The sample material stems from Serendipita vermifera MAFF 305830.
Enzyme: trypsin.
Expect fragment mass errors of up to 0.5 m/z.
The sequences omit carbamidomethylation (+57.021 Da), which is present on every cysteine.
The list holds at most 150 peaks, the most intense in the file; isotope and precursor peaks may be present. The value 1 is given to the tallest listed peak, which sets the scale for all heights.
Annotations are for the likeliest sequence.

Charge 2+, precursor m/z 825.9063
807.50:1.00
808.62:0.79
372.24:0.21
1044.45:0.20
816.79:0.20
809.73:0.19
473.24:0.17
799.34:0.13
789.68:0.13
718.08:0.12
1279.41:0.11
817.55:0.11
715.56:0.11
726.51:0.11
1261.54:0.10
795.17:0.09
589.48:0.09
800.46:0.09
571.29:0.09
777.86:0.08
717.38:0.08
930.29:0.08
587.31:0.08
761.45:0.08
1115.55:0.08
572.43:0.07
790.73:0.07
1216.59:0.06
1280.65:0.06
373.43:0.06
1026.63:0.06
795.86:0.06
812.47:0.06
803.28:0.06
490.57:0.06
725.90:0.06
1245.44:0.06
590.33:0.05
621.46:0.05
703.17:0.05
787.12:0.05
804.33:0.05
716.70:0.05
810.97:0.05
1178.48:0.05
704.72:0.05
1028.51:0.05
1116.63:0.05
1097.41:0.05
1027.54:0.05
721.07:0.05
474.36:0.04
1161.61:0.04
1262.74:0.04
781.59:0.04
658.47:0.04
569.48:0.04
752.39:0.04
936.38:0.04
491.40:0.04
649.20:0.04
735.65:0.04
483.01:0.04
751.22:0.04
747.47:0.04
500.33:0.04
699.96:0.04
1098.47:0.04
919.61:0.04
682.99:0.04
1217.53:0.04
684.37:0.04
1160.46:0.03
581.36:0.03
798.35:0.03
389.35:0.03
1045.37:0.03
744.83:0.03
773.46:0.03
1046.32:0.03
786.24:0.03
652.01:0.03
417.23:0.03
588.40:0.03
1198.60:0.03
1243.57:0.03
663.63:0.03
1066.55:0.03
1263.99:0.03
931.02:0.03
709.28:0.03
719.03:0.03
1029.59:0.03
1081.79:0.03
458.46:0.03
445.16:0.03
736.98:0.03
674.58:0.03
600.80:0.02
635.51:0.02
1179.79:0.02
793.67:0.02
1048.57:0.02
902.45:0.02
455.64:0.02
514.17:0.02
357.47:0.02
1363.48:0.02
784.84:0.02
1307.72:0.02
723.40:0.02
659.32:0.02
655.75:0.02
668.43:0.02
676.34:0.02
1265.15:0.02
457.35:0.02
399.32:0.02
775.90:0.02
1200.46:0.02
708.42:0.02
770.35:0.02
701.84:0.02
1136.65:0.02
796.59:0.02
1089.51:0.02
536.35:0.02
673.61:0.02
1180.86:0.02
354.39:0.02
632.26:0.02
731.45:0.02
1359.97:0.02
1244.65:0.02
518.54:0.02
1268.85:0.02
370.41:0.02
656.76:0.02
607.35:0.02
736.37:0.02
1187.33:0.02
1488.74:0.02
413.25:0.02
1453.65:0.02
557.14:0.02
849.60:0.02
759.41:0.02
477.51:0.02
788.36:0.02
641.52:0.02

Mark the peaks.
y3 +PQK (372.24), y4 +T (473.24), y5 +N (587.31), y6 +A (658.47), y7 +G (715.56), y10 +NTN (1044.45), y11 +A (1115.55), y12 +T (1216.59), b9 (936.38), b12 +GAN (1178.48), y12-18 (1198.60), b4-18 (417.23), b13-18 (1261.54), precursor-18^2+ (816.79), y3 M+1 (373.43), y4 M+1 (474.36), y5 M+1 (588.40), y6 M+1 (659.32), y7 M+1 (716.70), y10 M+1 (1045.37), y11 M+1 (1116.63), y12 M+1 (1217.53)

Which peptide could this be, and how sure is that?
SLSFTANTNGANTPQK 99%

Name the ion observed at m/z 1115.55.
m/z 1115.55 represents y11, namely the last 11 residues (ANTNGANTPQK), charge 1+.